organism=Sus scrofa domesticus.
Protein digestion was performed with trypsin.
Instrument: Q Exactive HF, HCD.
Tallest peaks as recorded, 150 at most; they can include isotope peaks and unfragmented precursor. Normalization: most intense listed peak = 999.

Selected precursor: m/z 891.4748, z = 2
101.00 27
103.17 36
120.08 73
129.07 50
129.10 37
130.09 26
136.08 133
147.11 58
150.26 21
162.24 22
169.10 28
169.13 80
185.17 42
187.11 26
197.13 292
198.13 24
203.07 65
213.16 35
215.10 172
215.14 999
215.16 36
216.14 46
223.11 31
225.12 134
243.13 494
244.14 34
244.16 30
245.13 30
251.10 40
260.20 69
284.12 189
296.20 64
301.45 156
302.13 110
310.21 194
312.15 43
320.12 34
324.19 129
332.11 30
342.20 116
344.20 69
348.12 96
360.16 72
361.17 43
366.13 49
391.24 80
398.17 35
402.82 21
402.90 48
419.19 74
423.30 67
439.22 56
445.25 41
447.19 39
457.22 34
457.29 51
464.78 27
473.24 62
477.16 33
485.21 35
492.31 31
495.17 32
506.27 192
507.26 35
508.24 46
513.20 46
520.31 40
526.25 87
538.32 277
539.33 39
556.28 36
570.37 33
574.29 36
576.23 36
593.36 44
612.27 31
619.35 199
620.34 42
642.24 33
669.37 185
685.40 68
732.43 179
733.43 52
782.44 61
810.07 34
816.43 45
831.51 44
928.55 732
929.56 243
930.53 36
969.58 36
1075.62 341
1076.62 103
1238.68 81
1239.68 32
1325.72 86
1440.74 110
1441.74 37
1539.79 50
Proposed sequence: EIVDSYFPVILDMIK
How sure: 99%
Chemical formula: C84H132N16O24S; Calculated monoisotopic mass: 1780.9321 Da; Intensity explained: 81%; Bond coverage: 13 of 14; Order not shown by the fragments: E1-I2
Annotation:
ion	m/z
Imm-F	120.08
y1-H2O	129.10
y1-NH3	130.09
Imm-Y	136.08
y1	147.11
PV-CO internal	169.13
IV-CO internal	185.17
VD-CO internal	187.11
PV internal	197.13
PV internal isotope	198.13
DS internal	203.07
IV internal	213.16
VD internal	215.10
a2	215.14
a2 isotope	216.14
SY-CO internal	223.11
b2-H2O	225.12
b2	243.13
b2 isotope	244.14
FP internal	245.13
SY internal	251.10
y2	260.20
VDS-H2O internal	284.12
VDS internal	302.13
PVI internal	310.21
b3-H2O	324.19
b3	342.20
FPV internal	344.20
DSY-H2O internal	348.12
LDM internal	360.16
DSY internal	366.13
y3	391.24
SYF internal	398.17
PVIL internal	423.30
b4-H2O	439.22
b4	457.22
y8++	464.78
ILDM internal	473.24
y4	506.27
y4 isotope	507.26
DSYF internal	513.20
b5-H2O	526.25
y9++	538.32
y5	619.35
PVILDM internal	669.37
y6	732.43
y6 isotope	733.43
y7	831.51
y8	928.55
y8 isotope	929.56
y9	1075.62
y9 isotope	1076.62
y10	1238.68
y10 isotope	1239.68
y11	1325.72
y12	1440.74
y12 isotope	1441.74
y13	1539.79